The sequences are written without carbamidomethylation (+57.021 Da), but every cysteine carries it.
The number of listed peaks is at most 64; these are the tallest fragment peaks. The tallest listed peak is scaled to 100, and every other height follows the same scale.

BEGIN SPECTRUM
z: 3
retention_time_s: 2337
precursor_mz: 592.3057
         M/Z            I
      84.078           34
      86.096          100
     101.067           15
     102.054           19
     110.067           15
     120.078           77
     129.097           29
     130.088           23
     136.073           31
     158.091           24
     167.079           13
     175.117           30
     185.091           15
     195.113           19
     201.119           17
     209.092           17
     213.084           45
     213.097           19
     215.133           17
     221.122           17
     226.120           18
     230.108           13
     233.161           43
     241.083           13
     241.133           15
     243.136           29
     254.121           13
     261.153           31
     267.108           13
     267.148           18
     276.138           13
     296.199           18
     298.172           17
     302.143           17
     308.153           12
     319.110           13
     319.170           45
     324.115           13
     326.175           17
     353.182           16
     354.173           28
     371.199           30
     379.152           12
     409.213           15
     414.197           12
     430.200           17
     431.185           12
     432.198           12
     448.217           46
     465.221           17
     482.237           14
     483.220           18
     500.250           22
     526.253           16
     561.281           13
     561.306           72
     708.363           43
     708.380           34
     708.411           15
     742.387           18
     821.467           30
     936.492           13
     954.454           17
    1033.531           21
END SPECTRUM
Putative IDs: {"NKQEIEPDIFIESGR": "firm, 99%"}
Mods: none
Chemical formula: C77H123N21O27
Theoretical neutral mass: 1773.8897 Da
Precursor error: +3.1 ppm
Intensity explained: 60%
Cleavages seen: 11 of 14
Peak labels:
mz,ion
84.078,imm(K-NH3)
86.096,imm(L/I)
102.054,imm(E)
120.078,imm(F)
158.091,y1-NH3
175.117,y1
185.091,internal PD-CO
213.084,internal PD
226.120,b2-NH3
243.136,b2
298.172,b5-H2O++
302.143,y3-NH3
319.170,y3
326.175,internal PDI
353.182,b3-H2O
354.173,b3-NH3
371.199,b3
430.200,y4-H2O
431.185,y4-NH3
448.217,y4
482.237,b4-H2O
483.220,b4-NH3
500.250,b4
561.306,y5
708.363,y6
742.387,b6
821.467,y7
936.492,y8
954.454,b8
1033.531,y9

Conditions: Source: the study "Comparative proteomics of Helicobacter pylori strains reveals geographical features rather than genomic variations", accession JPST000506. Sample conditions: organism: Helicobacter pylori. The protease here was trypsin.